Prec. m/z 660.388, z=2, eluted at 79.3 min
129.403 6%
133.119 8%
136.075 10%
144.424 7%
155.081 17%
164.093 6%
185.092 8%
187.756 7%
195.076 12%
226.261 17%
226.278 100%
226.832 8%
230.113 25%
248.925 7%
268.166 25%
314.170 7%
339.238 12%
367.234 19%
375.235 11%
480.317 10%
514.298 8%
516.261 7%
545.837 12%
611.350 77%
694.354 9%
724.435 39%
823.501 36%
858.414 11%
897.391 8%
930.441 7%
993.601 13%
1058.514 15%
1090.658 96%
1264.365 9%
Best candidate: TQPGLVLPPLER
ID confidence: 99%
Modifications: none; Elemental formula: C60H102N16O17; Monoisotopic mass: 1318.7609 Da; Intensity explained: 56%; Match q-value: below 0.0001; Species: Chlamydomonas reinhardtii; Neutral mass: 1318.761 Da
Peak assignments: 155.081 int(PG), 230.113 b2, 268.166 int(PGL), 367.234 int(PGLV), 480.317 int(PGLVL), 514.298 y4, 545.837 y10 2+, 611.350 y5, 724.435 y6, 823.501 y7, 993.601 y9, 1090.658 y10

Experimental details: Species in the dataset: Synechocystis sp. PCC 6803 and Chlamydomonas reinhardtii. Recorded for this sample: extract: co-immunoprecipitation eluate, in-gel trypsin digest. Cleavage enzyme: trypsin. Method used for fragmentation: HCD.